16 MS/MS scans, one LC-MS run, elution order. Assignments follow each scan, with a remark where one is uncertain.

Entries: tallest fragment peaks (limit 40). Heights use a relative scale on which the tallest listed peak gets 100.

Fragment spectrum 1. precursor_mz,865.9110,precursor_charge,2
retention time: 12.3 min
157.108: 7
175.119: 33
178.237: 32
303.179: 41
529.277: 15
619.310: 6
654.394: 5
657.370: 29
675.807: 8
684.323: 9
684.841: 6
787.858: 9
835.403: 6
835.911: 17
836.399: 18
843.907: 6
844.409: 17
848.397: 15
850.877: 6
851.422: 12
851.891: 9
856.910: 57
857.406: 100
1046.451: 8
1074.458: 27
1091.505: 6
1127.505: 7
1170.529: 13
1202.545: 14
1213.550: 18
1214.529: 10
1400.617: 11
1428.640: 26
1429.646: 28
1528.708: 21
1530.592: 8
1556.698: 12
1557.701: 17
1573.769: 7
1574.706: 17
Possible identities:
- YSLHSYATEKPEGAR + a sodium ion in place of a proton (+21.982 Da) (site open) 40%
Measured neutral mass: 1729.807 Da
Annotation:
ion	m/z
y1-H2O	157.108
y1	175.119
y3	303.179
y5	529.277
y6	657.370
y12-NH3(2+)	675.807
y12(2+)	684.323
p-H2O(2+)	856.910
p-NH3(2+)	857.406
b9	1074.458
b10	1202.545
y11-NH3	1213.550
b12	1428.640
b12+i	1429.646
a14	1528.708
b14	1556.698
b14+i	1557.701

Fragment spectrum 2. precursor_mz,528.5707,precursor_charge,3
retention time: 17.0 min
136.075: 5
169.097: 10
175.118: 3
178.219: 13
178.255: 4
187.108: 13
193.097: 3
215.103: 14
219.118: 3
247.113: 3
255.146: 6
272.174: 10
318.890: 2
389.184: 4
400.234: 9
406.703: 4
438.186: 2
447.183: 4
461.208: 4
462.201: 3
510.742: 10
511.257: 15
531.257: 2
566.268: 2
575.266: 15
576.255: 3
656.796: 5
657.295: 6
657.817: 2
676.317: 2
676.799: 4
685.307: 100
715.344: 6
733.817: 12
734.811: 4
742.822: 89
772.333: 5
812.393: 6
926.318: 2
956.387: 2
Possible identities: unidentified
Measured neutral mass: 1582.690 Da

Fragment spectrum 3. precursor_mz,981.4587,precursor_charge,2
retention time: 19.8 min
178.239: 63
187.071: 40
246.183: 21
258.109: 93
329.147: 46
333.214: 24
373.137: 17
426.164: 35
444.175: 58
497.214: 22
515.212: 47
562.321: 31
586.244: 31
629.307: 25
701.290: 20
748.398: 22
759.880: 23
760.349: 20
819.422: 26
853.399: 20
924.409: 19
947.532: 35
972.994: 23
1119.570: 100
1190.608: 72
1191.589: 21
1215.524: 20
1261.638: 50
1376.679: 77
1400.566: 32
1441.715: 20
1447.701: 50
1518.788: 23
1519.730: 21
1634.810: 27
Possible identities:
- ADADAAQQAASEAAAVAASTTA 80%
Measured neutral mass: 1960.903 Da
Annotation:
ion	m/z
b2	187.071
b3	258.109
int(ADAA)	329.147
b4	373.137
b5-H2O	426.164
b5	444.175
b6	515.212
y14	1191.589
y16	1447.701

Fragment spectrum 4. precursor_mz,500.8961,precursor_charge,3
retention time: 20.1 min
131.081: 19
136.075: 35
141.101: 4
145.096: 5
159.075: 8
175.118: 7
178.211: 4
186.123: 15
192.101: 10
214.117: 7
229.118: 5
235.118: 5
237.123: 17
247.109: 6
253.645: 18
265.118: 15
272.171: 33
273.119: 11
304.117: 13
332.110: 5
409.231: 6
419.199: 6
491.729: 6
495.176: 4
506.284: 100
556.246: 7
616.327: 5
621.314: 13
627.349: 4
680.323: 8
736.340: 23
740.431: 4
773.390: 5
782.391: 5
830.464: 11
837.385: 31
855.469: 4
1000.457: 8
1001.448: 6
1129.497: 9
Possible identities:
- SANVEYTDDPHPR 99%
Modifications: none
Backbone bonds with an ion: 11 of 12
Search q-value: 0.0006
Measured neutral mass: 1499.666 Da
Annotation:
ion	m/z
a2	131.081
imm. Y	136.075
b2	159.075
y1	175.118
int(NV-CO)	186.123
int(NV)	214.117
int(VE)	229.118
int(PH)	235.118
int(YT-CO)	237.123
int(YT-H2O)	247.109
y4(2+)	253.645
int(YT)	265.118
y2	272.171
b3	273.119
int(TDD)	332.110
y3	409.231
y7(2+)	419.199
y8-H2O(2+)	491.729
int(YTDD)	495.176
y4	506.284
y9-H2O(2+)	556.246
y5	621.314
y6	736.340
y7	837.385
y8	1000.457
y9	1129.497

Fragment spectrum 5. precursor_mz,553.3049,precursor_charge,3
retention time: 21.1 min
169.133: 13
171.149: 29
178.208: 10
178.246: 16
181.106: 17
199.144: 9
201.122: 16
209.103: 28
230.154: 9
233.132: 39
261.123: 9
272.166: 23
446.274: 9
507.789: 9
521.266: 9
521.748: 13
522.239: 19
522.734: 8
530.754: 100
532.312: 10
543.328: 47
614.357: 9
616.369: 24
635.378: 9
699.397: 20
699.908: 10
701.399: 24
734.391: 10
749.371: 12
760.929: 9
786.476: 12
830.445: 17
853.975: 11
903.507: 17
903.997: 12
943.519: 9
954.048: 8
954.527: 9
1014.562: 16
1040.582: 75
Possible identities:
- M[+15.9949]LGATKPLESAPGTIR 99%
Modifications: oxidation on M1
Backbone bonds with an ion: 8 of 15
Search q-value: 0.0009
Measured neutral mass: 1656.893 Da
Annotation:
ion	m/z
a2	233.132
b2	261.123
y5(2+)	272.166
y4	446.274
y5	543.328
y6	614.357
y14(2+)	699.397
y7	701.399
y8	830.445
y9	943.519
y10	1040.582

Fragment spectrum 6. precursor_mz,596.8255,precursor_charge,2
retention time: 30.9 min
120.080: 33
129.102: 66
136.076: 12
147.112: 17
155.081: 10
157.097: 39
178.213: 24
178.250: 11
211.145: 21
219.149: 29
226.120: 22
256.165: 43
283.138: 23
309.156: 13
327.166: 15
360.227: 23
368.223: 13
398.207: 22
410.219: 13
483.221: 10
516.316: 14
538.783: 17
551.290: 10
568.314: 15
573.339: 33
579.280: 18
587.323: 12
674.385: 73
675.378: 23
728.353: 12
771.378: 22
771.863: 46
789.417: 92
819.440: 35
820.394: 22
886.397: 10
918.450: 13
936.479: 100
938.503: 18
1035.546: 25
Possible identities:
- GVVFDTGGVNVK isolated at M+1 99%
Modifications: none
Backbone bonds with an ion: 8 of 11
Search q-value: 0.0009
Measured neutral mass: 1191.636 Da (M+1 peak)
Annotation:
ion	m/z
imm. F	120.080
a2	129.102
y1	147.112
b2	157.097
b3	256.165
y3	360.227
y5	516.316
y6	573.339
p-H2O(2+)	587.323
y7	674.385
y8	789.417
y9	936.479
y10	1035.546

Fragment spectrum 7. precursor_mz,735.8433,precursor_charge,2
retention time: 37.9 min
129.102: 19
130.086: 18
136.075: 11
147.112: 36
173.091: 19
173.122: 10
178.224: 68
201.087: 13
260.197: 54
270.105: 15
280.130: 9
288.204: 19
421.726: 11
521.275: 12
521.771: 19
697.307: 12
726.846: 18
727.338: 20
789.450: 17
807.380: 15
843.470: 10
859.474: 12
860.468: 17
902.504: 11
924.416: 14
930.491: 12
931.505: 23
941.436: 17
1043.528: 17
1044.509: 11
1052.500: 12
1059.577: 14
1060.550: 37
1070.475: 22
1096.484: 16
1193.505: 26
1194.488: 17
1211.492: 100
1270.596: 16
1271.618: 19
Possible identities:
- EASLEMLGQDDIK and a sodium ion in place of a proton (+21.982 Da), position not fixed by the fragments 90%
Measured neutral mass: 1469.672 Da
Annotation:
ion	m/z
y1-H2O	129.102
y1-NH3	130.086
y1	147.112
a2	173.091
b2	201.087
y2	260.197
b3-H2O	270.105
y6	697.307
p-H2O(2+)	726.846
p-NH3(2+)	727.338
y8-NH3	924.416
y8	941.436
y9	1070.475
b11	1211.492
y11	1270.596

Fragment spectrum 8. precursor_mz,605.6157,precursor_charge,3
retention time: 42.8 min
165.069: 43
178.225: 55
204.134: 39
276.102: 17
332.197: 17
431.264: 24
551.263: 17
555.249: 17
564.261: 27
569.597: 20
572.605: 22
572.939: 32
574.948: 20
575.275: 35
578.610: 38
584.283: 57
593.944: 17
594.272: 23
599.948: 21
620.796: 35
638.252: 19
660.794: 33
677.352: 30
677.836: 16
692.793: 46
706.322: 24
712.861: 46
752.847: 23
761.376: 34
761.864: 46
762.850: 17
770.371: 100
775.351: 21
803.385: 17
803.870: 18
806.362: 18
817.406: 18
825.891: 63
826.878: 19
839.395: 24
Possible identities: no reliable match
Measured neutral mass: 1813.825 Da

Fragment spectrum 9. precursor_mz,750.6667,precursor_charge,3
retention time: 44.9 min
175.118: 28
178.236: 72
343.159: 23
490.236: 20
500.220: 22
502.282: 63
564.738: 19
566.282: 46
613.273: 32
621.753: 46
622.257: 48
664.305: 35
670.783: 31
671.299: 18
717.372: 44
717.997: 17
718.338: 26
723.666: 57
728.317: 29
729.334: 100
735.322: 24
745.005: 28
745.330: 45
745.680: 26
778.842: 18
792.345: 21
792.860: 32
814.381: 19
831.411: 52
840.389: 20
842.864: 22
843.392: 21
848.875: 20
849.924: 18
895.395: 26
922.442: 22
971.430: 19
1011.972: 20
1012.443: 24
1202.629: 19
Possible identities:
- GGLDFLKDDENINSQPFM[+15.9949]R plus a calcium ion in place of two protons (+37.947 Da), site not determined 90%
Measured neutral mass: 2248.978 Da
Annotation:
ion	m/z
y1	175.118
b4	343.159
b5	490.236
b9(2+)	500.220
y4-CH4SO	502.282
b10(2+)	564.738
y4	566.282
b11(2+)	621.753
b11(2+)+i	622.257
y6-CH4SO	717.372
p-CH4SO(3+)	729.334
b13(2+)	735.322
p-NH3(3+)	745.005
b14(2+)	778.842
b15(2+)	842.864
y7	895.395

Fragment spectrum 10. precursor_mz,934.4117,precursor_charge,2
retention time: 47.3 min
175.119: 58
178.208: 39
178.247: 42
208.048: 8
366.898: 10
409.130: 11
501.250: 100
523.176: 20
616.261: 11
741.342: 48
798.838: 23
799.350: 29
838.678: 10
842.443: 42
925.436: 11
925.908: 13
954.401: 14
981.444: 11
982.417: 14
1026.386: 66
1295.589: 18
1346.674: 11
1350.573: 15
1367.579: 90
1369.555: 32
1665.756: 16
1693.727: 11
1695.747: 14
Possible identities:
- AAEDNPGYADLIDYYR with a sodium ion in place of a proton (+21.982 Da); the site is not settled 40%
Measured neutral mass: 1866.809 Da
Annotation:
ion	m/z
y1	175.119
b4	409.130
y3	501.250
b5	523.176
y4	616.261
y6	842.443
p-NH3(2+)	925.908
b10	1026.386
b13	1367.579
b15	1693.727

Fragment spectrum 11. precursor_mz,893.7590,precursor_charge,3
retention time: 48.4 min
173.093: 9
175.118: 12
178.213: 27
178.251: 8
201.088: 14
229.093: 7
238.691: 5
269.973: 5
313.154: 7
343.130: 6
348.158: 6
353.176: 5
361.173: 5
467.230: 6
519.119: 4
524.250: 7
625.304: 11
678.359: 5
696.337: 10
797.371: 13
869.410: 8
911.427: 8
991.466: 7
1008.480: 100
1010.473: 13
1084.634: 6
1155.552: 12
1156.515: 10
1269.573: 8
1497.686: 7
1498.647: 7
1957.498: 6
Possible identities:
- AEFFGTSGAITVNNNFPNTATYADR isolated at M+1 99%
Modifications: none
Backbone bonds with an ion: 10 of 24
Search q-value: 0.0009
Measured neutral mass: 2678.255 Da (M+1 peak)
Annotation:
ion	m/z
a2	173.093
y1	175.118
b2	201.088
int(NN)	229.093
y5(2+)	313.154
b3	348.158
y4	524.250
y5	625.304
y6	696.337
y8	911.427
y9	1008.480
y10	1155.552
y13	1497.686

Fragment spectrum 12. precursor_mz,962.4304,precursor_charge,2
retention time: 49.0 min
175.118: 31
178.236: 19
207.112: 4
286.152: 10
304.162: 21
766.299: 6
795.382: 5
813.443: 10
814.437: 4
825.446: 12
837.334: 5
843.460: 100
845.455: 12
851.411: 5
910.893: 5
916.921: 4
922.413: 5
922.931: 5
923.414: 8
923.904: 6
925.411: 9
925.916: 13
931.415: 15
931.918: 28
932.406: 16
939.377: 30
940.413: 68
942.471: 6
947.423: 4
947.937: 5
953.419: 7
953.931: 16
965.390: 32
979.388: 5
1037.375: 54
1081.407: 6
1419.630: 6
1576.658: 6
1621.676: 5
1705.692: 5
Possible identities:
- YATYGMLAGDPSILEER with a calcium ion in place of two protons (+37.947 Da) (unlocalised) 35%
Measured neutral mass: 1922.846 Da
Annotation:
ion	m/z
y1	175.118
a2	207.112
y2-H2O	286.152
y2	304.162
y7-H2O	825.446
y7	843.460
p-H2O(2+)	953.419
p-NH3(2+)	953.931
y8-NH3	979.388
b10	1081.407

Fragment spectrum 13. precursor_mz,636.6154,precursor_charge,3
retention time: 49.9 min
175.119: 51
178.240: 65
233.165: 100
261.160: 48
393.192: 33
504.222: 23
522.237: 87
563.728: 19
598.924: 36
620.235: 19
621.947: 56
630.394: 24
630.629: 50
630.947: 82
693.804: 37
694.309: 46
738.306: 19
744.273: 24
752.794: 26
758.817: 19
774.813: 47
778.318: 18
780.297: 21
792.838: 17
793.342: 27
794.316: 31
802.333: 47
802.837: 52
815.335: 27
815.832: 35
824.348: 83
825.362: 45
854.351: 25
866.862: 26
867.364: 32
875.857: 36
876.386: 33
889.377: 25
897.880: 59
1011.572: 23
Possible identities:
- LFVGNLSWNTTDESMR with a calcium ion in place of two protons (+37.947 Da); the site is not settled 40%
Measured neutral mass: 1906.824 Da
Annotation:
ion	m/z
y1	175.119
a2	233.165
b2	261.160
y3	393.192
y4-H2O	504.222
y4	522.237
y15(3+)	598.924
p-NH3(3+)	630.947
y13(2+)	774.813
y14-H2O(2+)	815.335
y14-NH3(2+)	815.832
y14(2+)	824.348
y15-NH3(2+)	889.377
y15(2+)	897.880

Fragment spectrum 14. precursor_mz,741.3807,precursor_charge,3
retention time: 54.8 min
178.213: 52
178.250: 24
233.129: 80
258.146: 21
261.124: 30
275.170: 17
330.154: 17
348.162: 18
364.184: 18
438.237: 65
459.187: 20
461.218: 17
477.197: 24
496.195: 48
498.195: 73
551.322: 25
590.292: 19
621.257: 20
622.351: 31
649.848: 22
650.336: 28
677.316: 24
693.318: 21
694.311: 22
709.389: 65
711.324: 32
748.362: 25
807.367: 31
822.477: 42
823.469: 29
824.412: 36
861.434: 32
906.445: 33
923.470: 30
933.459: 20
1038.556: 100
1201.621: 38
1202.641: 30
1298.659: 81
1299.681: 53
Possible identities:
- FPSQSYLVPYSELSAIYQK isolated at M+2 90%
- FPSQ[+0.9840]SYLVPYSELSAIYQK isolated at M+1 10%
Modifications: none
Backbone bonds with an ion: 9 of 18
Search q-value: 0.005
Measured neutral mass: 2221.120 Da (M+2 peak)
Annotation (first sequence):
ion	m/z
y2-NH3	258.146
y2	275.170
y3	438.237
int(PYSE)	477.197
y4	551.322
y5	622.351
y11(2+)	649.848
int(PYSELS)	677.316
y6	709.389
y7	822.477
y9	1038.556
y10	1201.621
y11	1298.659

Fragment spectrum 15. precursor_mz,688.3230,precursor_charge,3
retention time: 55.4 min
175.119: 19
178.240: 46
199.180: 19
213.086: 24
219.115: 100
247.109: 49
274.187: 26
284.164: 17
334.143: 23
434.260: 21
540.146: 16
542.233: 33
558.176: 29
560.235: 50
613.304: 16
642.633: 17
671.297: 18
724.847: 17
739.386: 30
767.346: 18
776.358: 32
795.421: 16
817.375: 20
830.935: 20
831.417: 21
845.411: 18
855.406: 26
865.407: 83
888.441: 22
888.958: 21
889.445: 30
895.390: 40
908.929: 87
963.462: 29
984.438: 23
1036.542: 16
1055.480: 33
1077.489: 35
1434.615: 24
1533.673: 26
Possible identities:
- M[+15.9949]VSPVVDEIAEEYESSIK with a sodium ion in place of a proton (+21.982 Da) (unlocalised) 90%
Measured neutral mass: 2061.947 Da
Annotation:
ion	m/z
a2	219.115
b2	247.109
b3	334.143
y4	434.260
y13(2+)	767.346
y7	855.406
y15(2+)	865.407
b8	895.390
y16(2+)	908.929
y8	984.438
y9	1055.480
y12	1434.615
y13	1533.673

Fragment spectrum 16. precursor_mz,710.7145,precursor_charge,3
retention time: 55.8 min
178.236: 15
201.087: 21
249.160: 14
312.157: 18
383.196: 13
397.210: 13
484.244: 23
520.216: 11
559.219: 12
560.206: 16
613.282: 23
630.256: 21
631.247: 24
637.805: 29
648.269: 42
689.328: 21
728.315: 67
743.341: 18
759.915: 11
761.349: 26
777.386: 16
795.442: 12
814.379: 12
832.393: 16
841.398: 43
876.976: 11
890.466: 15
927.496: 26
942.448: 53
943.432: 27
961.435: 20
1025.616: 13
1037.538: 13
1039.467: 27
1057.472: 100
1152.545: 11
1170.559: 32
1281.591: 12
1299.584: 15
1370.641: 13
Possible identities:
- YLTYAIVSGDPNILSVNIR plus a sodium ion in place of a proton (+21.982 Da), site not determined 40%
Measured neutral mass: 2129.122 Da
Annotation:
ion	m/z
a2	249.160
y14(2+)	759.915
y15(2+)	795.442
y16(2+)	876.976
y17(2+)	927.496
y9	1025.616
b12-NH3	1299.584

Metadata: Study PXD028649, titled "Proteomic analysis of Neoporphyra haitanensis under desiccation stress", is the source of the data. The sample was taken from Pyropia haitanensis. Freeze-dried thalli lysed in SDT buffer, acetone-precipitated, trypsin-digested, desalted; peptides fractionated and analysed by nano-LC (Easy-nLC 1200, PepMap C18) MS/MS on an Orbitrap Fusion Lumos; label-free quantification. Digest: trypsin. Fragment spectra were generated by HCD and measured on Orbitrap Fusion Lumos.